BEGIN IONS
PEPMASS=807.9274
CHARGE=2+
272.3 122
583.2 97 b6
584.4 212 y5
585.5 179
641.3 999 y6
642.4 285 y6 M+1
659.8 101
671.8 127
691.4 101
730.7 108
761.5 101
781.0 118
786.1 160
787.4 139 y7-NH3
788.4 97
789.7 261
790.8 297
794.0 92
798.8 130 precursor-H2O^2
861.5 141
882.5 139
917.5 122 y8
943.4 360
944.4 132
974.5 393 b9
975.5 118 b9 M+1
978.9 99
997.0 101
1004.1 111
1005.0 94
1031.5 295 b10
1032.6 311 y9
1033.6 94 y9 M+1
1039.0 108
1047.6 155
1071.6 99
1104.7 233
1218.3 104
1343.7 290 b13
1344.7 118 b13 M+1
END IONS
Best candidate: VAILDADIYGPSQPR (favoured); else VALLDADIYGPSQPR (outside chance)
The sequence fits with Ile and with Leu.
Precursor neutral mass: 1613.840 Da

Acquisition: Species in the dataset: Bathymodiolus thermophilus and Bathymodiolus azoricus. Conditions of this sample: material: gill tissue. For digestion, trypsin was used. Fragment tolerance: 0.5 m/z.